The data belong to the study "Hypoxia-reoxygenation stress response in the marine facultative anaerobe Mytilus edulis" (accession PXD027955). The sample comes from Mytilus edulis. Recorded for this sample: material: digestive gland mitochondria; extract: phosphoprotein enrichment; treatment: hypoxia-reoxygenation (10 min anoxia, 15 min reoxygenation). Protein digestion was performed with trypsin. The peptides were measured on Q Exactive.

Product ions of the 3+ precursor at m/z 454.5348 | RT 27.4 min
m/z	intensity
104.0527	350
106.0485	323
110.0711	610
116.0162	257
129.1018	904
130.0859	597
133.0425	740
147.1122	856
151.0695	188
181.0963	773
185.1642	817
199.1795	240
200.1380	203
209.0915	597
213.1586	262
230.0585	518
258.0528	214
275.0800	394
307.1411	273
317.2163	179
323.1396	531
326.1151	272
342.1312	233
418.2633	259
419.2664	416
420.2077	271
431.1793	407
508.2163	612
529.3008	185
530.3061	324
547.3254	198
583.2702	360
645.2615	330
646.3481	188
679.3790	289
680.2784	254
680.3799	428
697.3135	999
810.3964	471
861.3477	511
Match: C[Carbamidomethyl]NLLSEHSNC[Carbamidomethyl]K
Certainty: 99%
Alternatives: none close
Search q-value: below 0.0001; Protein's organism: Mytilus edulis
Annotated peaks: 110.0711 (imm. H), 129.1018 (y1-H2O), 130.0859 (y1-NH3), 133.0425 (a1), 147.1122 (y1), 258.0528 (b2-NH3), 275.0800 (b2), 307.1411 (y2), 323.1396 (y5^2), 431.1793 (y7^2), 508.2163 (y4), 861.3477 (y7)